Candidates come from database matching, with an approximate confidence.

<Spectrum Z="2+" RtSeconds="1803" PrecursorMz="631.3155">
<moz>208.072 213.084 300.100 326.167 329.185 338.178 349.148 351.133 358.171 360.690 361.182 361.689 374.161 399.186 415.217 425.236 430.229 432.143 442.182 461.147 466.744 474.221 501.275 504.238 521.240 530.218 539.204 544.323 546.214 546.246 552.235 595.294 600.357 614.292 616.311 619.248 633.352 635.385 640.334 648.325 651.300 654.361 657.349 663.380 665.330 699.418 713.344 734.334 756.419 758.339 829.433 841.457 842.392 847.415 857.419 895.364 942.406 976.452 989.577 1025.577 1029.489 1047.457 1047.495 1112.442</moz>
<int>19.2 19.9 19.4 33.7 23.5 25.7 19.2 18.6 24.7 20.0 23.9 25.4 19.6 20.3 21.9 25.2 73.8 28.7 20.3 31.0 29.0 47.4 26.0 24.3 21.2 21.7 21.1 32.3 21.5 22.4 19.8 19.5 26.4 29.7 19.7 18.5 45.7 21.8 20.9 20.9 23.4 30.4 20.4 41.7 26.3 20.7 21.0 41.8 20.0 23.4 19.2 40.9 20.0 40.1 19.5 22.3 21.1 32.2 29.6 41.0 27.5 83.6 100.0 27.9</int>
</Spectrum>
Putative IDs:
1. TIAELTEEEAR (99%)
Mods: none; Elemental formula: C52H88N14O22; Calculated mass: 1260.6198 Da; Precursor error: -2.6 ppm; Intensity explained: 17%; Bonds covered: 5 of 10
Fragment matches: 358.171 is y3-NH3, 415.217 is b4, 504.238 is y4, 734.334 is y6, 847.415 is y7, 976.452 is y8, 1029.489 is y9-H2O, 1047.495 is y9

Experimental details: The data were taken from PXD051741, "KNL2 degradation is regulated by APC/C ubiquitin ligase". This sample is of Arabidopsis thaliana origin. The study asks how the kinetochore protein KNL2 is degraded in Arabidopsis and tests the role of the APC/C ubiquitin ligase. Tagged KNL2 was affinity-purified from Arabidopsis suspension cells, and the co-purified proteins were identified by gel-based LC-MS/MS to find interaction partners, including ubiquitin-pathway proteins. Conditions of this sample: extract: IgG bead affinity purification, in-gel tryptic digest. Enzyme: trypsin. The spectra were recorded on maXis.